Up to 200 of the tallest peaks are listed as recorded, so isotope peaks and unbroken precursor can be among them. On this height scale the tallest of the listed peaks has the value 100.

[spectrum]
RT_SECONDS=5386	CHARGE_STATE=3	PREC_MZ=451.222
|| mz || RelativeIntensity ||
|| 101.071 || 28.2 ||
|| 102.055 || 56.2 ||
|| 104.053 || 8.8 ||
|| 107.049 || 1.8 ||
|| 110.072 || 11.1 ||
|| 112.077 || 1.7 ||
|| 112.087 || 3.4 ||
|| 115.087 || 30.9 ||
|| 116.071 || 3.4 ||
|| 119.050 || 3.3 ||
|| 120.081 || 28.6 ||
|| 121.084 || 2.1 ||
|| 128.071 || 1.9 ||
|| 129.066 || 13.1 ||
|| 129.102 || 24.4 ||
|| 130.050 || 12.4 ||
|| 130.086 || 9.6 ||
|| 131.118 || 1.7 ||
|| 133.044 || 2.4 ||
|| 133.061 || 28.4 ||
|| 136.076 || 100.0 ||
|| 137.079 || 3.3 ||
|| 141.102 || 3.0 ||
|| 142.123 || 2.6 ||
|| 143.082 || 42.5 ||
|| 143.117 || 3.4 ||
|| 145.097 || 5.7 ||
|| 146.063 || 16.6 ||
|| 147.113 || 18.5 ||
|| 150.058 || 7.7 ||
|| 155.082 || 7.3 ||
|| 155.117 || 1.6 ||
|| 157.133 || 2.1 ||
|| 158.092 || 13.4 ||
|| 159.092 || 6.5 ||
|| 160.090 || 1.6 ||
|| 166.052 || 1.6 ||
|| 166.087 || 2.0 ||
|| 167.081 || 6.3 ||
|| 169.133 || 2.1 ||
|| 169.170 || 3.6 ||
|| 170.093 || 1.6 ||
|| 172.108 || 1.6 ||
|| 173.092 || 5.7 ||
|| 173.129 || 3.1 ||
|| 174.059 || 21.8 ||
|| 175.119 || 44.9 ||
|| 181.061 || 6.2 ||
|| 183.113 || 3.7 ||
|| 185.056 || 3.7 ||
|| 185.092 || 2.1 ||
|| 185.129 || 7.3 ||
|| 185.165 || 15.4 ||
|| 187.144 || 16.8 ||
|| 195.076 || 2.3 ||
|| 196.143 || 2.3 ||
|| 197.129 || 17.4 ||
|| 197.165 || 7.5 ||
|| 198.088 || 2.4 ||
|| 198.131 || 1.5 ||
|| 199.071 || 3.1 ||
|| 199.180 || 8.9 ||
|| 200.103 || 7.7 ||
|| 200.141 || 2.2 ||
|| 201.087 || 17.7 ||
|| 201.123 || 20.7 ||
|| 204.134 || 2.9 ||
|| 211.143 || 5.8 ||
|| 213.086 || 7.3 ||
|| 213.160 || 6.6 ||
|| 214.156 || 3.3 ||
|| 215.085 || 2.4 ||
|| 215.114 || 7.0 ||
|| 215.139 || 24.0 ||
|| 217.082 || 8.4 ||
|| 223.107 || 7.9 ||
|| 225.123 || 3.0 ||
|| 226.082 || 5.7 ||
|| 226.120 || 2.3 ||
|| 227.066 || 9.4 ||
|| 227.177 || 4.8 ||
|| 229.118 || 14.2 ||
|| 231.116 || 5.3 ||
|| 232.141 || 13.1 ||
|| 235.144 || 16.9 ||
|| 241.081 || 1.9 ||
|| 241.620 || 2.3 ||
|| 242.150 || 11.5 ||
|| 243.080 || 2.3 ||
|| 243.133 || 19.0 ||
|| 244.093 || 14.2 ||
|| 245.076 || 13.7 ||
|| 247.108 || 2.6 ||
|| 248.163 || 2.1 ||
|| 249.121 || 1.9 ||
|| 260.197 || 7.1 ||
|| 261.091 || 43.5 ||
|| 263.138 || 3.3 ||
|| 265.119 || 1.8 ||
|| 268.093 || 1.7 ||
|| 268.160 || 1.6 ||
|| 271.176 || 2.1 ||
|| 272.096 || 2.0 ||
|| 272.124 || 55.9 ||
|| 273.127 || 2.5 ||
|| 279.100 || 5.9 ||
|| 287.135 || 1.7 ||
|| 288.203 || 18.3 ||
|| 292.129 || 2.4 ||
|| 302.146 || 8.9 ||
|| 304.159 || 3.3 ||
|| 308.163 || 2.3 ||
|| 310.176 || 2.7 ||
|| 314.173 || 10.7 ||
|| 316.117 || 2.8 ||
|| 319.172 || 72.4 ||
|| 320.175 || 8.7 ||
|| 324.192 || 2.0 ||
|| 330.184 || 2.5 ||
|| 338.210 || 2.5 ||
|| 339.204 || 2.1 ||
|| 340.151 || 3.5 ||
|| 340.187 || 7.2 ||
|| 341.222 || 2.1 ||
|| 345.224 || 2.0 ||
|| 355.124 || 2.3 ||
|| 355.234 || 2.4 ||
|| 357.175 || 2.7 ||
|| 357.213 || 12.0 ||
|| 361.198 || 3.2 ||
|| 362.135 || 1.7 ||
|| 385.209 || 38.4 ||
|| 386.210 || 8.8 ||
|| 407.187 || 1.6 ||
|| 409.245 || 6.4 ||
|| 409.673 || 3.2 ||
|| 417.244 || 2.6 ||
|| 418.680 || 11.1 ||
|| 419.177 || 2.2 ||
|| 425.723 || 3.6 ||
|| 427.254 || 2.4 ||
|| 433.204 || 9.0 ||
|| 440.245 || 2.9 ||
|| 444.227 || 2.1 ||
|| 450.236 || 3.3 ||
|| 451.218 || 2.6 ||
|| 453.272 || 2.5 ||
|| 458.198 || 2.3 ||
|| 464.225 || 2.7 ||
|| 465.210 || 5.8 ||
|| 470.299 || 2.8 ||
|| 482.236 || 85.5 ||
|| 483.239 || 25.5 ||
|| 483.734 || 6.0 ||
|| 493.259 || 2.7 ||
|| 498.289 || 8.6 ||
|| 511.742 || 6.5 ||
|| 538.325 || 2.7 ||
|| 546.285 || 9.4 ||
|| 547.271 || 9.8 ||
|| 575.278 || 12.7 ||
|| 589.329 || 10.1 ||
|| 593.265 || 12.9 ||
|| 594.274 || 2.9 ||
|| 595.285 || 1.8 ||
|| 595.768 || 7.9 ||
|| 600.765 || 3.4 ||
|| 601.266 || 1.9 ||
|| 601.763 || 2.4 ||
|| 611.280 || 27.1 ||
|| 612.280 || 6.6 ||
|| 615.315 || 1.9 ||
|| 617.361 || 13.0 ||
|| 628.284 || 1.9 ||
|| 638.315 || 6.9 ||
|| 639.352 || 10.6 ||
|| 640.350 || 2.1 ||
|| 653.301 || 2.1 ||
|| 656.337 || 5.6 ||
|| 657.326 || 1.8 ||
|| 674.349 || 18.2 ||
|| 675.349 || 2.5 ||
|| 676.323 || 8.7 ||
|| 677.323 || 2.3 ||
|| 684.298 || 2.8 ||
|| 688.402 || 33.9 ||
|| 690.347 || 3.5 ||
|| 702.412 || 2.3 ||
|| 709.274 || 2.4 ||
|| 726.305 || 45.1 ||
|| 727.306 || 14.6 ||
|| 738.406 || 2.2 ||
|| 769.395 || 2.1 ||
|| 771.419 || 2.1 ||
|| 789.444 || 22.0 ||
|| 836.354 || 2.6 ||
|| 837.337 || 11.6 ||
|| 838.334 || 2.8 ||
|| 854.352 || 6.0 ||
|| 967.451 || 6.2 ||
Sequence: AAELLQDEYSGR
Confidence: 0.99
Modified residues: none | Molecular formula: C57H90N16O22 | Monoisotopic mass: 1350.6416 Da | Explained intensity: 53% | Bonds covered: 10 of 11 | From protein: Protein misato homolog 1 (MSTO1, Q9BUK6) | Taxon: Homo sapiens
Fragment ions: 101.071: Imm-Q, 102.055: Imm-E, 112.087: Imm-R-NH3, 115.087: a2, 136.076: Imm-Y, 137.079: Imm-Y iso1, 143.082: b2, 158.092: y1-NH3, 160.090: y3^2, 173.092: int. AE-CO, 175.119: y1, 199.180: int. LL-CO, 201.087: int. AE, 214.156: int. LQ-CO, 215.114: y2-NH3, 215.139: int. EL-CO, 217.082: int. DE-CO, 225.123: int. EL-H2O, 227.066: int. DE-H2O, 227.177: int. LL, 232.141: y2, 241.620: y4^2, 242.150: int. LQ, 243.133: int. EL, 244.093: int. QD, 245.076: int. DE, 272.124: b3, 273.127: b3 iso1, 302.146: y3-NH3, 314.173: int. AEL, 319.172: y3, 320.175: y3 iso1, 355.234: int. LLQ, 357.175: int. LQD, 357.213: a4, 385.209: b4, 386.210: b4 iso1, 418.680: y7-H2O^2, 419.177: y7-H2O^2 iso1, 427.254: int. AELL, 451.218: p^3, 464.225: y4-H2O, 465.210: y4-NH3, 470.299: a5, 482.236: y4, 483.239: y4 iso1, 498.289: b5, 593.265: y5-H2O, 594.274: y5-H2O iso1, 611.280: y5, 612.280: y5 iso1, 709.274: y6-NH3, 726.305: y6, 727.306: y6 iso1, 836.354: y7-H2O, 837.337: y7-NH3, 838.334: y7-NH3 iso1, 967.451: y8

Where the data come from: Species sampled: Homo sapiens. Recorded for this sample: material: colorectal tissue, microdissected cells (FFPE); clinical group: cancer. Protease for the digest: trypsin. The peptide ions were fragmented by HCD.